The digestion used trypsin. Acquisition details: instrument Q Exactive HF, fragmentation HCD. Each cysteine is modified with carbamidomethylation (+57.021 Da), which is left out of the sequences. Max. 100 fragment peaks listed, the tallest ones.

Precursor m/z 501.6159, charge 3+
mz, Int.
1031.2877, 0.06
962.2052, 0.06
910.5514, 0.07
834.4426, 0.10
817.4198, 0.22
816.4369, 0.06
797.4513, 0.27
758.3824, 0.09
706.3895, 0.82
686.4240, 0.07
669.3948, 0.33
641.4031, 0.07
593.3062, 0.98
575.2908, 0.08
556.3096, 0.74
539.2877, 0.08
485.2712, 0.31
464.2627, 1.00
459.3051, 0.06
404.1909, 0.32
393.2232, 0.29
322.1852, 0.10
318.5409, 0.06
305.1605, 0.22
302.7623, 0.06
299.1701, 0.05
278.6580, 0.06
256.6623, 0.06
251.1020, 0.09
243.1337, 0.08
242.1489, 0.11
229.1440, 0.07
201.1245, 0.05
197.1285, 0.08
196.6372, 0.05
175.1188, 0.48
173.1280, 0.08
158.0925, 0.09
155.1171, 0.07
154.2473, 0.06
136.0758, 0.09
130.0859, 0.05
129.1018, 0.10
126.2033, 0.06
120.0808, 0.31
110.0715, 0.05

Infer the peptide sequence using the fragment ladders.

Precursor at m/z 501.6159 and 3+, hence neutral mass 1501.826 Da.

y fragments, read from the C-terminus, starting with one water and one proton (19.018):
y1 175.1188: +156.1010 = R
y2 322.1852: +147.0664 = F
y3 393.2232: +71.0380 = A
y4 464.2627: +71.0395 = A
y5 593.3062: +129.0435 = E
y6 706.3895: +113.0833 = L/I
y7 834.4426: +128.0531 = Q
MH+ minus the last y ion: 668.39 = an unresolved gap

The b series goes from the N-terminus, and its starting value is a proton (1.007):
b ion 485.2712: +484.2639 = an unresolved gap
b ion 556.3096: +71.0384 = A
b ion 669.3948: +113.0852 = L/I
b ion 797.4513: +128.0565 = Q

Partial sequence: [484.2639]ALQLEAAFR. I and L are not distinguished.

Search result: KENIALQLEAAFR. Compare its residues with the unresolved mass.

The gap of 484.2639 is KENI, calculated 484.265.
Calculated mass 1501.825 Da; observed 1501.826 Da.

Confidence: almost certain
Annotation:
- 120.0808: immonium F
- 158.0925: y1-NH3
- 175.1188: y1
- 242.1489: internal LQ
- 243.1337: internal LE
- 278.6580: b5 2+
- 299.1701: internal NIA
- 305.1605: y2-NH3
- 322.1852: y2
- 393.2232: y3
- 464.2627: y4
- 485.2712: b4
- 539.2877: b5-NH3
- 556.3096: b5
- 575.2908: y5-H2O
- 593.3062: y5
- 669.3948: b6
- 706.3895: y6
- 797.4513: b7
- 816.4369: y7-H2O
- 817.4198: y7-NH3
- 834.4426: y7